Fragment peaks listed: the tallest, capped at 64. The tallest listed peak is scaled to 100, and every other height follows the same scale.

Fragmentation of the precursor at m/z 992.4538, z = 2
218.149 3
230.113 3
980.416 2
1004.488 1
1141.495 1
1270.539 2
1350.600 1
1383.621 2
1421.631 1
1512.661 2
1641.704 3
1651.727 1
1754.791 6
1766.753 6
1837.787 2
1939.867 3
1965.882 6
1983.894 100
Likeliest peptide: TQLEELEDELQATEDAK with a sodium ion in place of a proton (+21.982 Da); the site is not settled
Posterior probability: 90%
Annotation:
218.149 3 = y2
230.113 3 = b2
980.416 2 = b8
1004.488 1 = y9
1141.495 1 = y10
1270.539 2 = y11
1350.600 1 = b11
1383.621 2 = y12
1421.631 1 = b12
1512.661 2 = y13
1641.704 3 = y14
1651.727 1 = b14
1754.791 6 = y15
1766.753 6 = b15
1837.787 2 = b16
1939.867 3 = ?
1965.882 6 = ?
1983.894 100 = precursor

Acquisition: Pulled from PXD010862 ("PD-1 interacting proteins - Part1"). Origin (species): Mus musculus. Experimental condition: material: CD4+ effector T cells; extract: Strep-Tactin affinity purification of PD-1 complexes. The digesting enzyme was trypsin. Data were collected on Orbitrap Fusion Lumos. These are deconvoluted peaks, so an ion of higher charge, the precursor included, can appear at its 1+ m/z.